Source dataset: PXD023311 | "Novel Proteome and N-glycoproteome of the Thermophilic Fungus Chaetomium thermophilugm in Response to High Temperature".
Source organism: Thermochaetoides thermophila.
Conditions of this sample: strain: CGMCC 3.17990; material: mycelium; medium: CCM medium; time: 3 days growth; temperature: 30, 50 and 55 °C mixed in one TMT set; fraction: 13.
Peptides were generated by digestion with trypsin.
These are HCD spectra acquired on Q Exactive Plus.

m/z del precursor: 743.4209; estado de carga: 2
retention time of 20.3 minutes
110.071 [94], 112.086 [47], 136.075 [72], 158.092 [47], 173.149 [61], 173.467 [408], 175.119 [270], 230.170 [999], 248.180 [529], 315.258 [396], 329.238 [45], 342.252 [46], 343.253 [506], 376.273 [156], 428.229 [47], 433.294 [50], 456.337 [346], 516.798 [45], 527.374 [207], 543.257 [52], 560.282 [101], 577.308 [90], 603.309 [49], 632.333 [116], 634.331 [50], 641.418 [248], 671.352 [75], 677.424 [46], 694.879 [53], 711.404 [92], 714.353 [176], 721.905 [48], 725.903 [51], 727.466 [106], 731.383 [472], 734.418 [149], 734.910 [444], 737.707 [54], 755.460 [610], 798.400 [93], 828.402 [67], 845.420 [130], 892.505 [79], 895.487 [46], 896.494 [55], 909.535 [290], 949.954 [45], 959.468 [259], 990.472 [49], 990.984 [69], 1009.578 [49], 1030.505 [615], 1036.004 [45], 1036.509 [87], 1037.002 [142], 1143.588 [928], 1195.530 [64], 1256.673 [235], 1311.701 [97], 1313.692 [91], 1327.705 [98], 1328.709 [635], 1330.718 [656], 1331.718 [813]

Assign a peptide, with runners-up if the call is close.
(+229.16)-ILANNPGPGFTR
Chance of being right: 0.99

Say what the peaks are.
112.09	imm(R-NH3)
158.09	y1-NH3+
175.12	y1+
230.17	cleaved tag
315.26	a1+
343.25	b1+
456.34	b2+
527.37	b3+
560.28	y5-NH3+
577.31	y5+
634.33	y6+
641.42	b4+
714.35	y7-NH3+
727.47	a5+
731.38	y7+
734.42	p-H2O++
734.91	p-NH3++
755.46	b5+
828.40	y8-NH3+
845.42	y8+
892.51	b7-NH3+
909.54	b7+
959.47	y9+
1030.51	y10+
1143.59	y11+

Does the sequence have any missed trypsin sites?
Count: 0.

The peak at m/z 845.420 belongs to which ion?
Peak at m/z 845.420, assigned y8+: the last 8 residues (NPGPGFTR), charge 1+.

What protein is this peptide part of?
GAT domain-containing protein (CTHT_0011640, G0S0Y1, Chaetomium thermophilum), residues 90 to 101.